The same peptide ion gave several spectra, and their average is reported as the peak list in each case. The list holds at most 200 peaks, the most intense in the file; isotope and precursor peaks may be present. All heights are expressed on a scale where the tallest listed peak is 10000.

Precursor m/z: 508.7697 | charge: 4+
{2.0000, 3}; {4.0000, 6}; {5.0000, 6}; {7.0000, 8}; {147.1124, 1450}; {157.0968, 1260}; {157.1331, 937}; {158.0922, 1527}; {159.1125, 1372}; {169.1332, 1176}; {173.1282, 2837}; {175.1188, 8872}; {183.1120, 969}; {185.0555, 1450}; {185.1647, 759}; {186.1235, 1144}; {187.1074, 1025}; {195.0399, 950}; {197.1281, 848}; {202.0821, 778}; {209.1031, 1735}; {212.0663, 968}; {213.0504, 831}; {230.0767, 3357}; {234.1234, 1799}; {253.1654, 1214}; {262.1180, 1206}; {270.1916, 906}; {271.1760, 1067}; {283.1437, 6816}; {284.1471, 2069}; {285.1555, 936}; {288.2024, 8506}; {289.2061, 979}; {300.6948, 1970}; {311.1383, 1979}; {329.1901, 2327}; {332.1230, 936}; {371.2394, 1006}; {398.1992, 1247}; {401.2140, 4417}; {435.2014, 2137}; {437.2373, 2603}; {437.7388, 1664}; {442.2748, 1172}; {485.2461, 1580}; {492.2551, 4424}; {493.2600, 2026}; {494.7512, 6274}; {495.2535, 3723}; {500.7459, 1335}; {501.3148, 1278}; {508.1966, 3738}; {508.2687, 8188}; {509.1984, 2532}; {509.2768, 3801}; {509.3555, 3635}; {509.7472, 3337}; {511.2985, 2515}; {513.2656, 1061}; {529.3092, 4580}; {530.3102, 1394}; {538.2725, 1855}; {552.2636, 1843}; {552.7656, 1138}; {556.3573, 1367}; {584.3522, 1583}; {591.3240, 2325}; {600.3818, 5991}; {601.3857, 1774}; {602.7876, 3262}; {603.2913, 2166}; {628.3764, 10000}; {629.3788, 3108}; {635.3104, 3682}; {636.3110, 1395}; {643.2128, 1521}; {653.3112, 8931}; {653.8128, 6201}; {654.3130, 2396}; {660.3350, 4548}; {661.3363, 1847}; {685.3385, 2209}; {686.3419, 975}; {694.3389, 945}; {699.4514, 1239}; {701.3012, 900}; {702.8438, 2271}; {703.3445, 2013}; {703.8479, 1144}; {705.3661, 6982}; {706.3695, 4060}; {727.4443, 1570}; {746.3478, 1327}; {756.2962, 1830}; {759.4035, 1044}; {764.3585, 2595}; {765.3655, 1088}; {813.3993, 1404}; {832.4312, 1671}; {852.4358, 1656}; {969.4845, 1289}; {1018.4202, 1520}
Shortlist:
  LRTGTVVTTDDRNWELR [near certain]
Molecular formula: C86H142N28O29
Explained intensity: 43%
Bond coverage: 11 of 16
Source protein: AMP nucleosidase (amn, P0AE12)
Species: Escherichia coli
Order not fixed by the main ion series: L1-R2, G4-T5, R12-E15
Fragment assignments: 175.1188 y1; 288.2024 y2; 437.2373 y6^2; 494.7512 y7^2; 552.2636 y8^2; 602.7876 y9^2; 653.3112 y10^2; 702.8438 y11^2; 270.1916 b2; 371.2394 b3; 186.1235 b3^2; 529.3092 b5; 628.3764 b6; 727.4443 b7; 158.0922 y1-17; 271.1760 y2-17; 694.3389 y11-17^2; 253.1654 b2-17; 511.2985 b5-18; 501.3148 a5; 600.3818 a6; 699.4514 a7; 289.2061 y2 iso1; 437.7388 y6^2 iso1; 495.2535 y7^2 iso1; 530.3102 b5 iso1; 552.7656 y8^2 iso1; 601.3857 a6 iso1; 603.2913 y9^2 iso1; 629.3788 b6 iso1; 653.8128 y10^2 iso1; 654.3130 y10^2 iso2; 703.3445 y11^2 iso1; 703.8479 y11^2 iso2

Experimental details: Sample organism: Escherichia coli. Fragmented using HCD.